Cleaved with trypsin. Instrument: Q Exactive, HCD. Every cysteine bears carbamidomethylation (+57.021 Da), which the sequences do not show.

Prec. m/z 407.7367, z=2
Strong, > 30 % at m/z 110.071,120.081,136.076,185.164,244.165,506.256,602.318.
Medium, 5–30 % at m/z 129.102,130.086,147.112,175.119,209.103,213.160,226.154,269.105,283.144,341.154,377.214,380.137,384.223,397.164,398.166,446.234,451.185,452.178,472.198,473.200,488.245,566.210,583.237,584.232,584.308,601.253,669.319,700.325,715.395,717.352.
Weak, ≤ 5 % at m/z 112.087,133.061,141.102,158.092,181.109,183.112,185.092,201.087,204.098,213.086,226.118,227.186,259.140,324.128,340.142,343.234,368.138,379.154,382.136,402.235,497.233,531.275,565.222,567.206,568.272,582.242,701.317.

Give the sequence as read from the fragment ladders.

A precursor at m/z 407.7367 with charge 2+ means a neutral mass of 813.459 Da.

y ladder, starting at 19.018 for water plus a proton, read from the C-terminus:
y1 147.112: +128.094 = K
y2 244.165: +97.053 = P
y4 402.235: +158.070 = a gap that fits A + S, or G + T (order open)
y5 531.275: +129.040 = E
y6 602.318: +71.043 = A
y7 715.395: +113.077 = L/I
From the final y ion to the whole peptide (MH+): 99.07 = V

Partial sequence: VLAE[gap 158.070]PK. Each L may be isoleucine.

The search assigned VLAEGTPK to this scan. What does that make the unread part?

158.070 = GT (calculated 158.069)
Whole peptide: calculated 813.460 Da, measured 813.459.

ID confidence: 95%
Interpreted peaks:
m/z 147.112: y1
m/z 244.165: y2
m/z 402.235: y4
m/z 531.275: y5
m/z 602.318: y6
m/z 715.395: y7
m/z 213.160: b2
m/z 129.102: y1-H2O
m/z 130.086: y1-NH3
m/z 226.154: y2-H2O
m/z 384.223: y4-H2O
m/z 584.308: y6-H2O
m/z 185.164: a2